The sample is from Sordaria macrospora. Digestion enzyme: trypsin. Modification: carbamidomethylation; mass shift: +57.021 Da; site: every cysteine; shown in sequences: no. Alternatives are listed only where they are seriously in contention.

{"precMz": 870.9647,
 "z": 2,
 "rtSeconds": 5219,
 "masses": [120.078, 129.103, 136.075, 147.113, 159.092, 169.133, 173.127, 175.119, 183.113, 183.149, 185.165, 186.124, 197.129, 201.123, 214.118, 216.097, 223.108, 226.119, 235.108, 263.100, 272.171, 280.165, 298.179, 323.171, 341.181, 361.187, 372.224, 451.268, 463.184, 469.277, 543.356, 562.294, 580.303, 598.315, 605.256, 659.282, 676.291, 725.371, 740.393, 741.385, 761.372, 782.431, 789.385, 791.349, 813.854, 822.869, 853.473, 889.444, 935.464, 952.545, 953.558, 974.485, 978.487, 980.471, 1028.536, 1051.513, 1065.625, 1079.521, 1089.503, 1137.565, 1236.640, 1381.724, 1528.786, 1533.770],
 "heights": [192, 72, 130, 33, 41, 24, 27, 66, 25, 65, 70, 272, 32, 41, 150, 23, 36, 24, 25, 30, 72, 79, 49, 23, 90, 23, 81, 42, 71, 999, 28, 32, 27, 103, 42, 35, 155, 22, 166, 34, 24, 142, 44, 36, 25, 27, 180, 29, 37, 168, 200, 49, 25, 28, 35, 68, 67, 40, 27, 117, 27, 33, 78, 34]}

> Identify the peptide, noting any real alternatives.
* NVFDEAIVAALEPPQK, probability 0.99

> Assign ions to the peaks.
y4	469.277
a2	186.124
y8	853.473
y9	952.545
b6	676.291
b2	214.118
y5	598.315
y3	372.224
y1-H2O	129.103
internal-FDEA	463.184
y10	1065.625
b7	789.385
y4-H2O	451.268
b5	605.256
y1	147.113
internal-FD	263.100
y5-H2O	580.303
internal-FD-CO	235.108
internal-PQ	226.119
b3	361.187
internal-PPQ	323.171

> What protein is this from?
Cell division control protein 42 homolog (SMACR_02216, A0A8S8ZPY8), residues 169 to 184.

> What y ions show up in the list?
y1, y3, y4, y5, y8, y9 and y10.

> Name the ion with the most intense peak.
You are looking at y4 at m/z 469.277, which corresponds to the last 4 residues (PPQK), charge 1+.